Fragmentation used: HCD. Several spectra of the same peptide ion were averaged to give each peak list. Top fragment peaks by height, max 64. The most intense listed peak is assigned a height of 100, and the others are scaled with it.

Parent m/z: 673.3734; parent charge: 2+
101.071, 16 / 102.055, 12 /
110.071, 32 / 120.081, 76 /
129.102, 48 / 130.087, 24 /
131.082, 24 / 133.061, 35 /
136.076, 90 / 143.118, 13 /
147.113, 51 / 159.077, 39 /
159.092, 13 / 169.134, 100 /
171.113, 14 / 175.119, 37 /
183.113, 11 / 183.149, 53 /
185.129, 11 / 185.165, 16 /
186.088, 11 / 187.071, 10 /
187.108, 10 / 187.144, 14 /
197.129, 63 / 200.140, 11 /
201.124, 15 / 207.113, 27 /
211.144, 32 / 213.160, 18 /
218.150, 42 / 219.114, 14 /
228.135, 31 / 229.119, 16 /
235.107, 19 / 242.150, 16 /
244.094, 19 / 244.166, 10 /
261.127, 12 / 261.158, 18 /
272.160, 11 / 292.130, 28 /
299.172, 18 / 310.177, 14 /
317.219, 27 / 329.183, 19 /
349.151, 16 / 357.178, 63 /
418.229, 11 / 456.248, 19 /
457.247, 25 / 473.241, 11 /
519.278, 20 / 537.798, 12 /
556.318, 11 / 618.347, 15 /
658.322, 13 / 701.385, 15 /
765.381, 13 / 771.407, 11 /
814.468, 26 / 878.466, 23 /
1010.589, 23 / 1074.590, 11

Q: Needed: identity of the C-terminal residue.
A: K = lysine.

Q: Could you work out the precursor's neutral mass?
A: It comes to 1344.732 Da, via (m/z − 1.00728) × 2.

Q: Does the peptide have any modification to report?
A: Yes (oxidation on M7).

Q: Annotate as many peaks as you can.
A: y1 +K 147.113, y2 +A 218.150, y4 +AE 418.229, y5 +T 519.278, y6 +V 618.347, y7 +M[+15.9949] 765.381, y8 +L 878.466, y10 +PV 1074.590, y10^2 537.798, b2 +SA 159.077, b3 +L 272.160, y1-H2O 129.102, y1-NH3 130.087, y2-H2O 200.140, y2-NH3 201.124, y3-H2O 329.183, y7-CH4SO 701.385, y8-CH4SO 814.468, y10-CH4SO 1010.589, a2 131.082, a3 244.166, internal PVLM[+15.9949] 457.247, internal PVLM[+15.9949]V 556.318, immonium E 102.055

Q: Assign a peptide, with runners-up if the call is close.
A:
1. SALPVLM[+15.9949]VTAEAK (prob. 99%)

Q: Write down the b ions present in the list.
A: b2 and b3.

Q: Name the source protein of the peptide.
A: Chemotaxis protein CheY (cheY, P0AE67), residues 79 to 91.

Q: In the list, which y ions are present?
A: y1, y2, y4, y5, y6, y7, y8 and y10.

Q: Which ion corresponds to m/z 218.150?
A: For m/z 218.150, the assignment is y2: the last 2 residues (AK), charge 1+.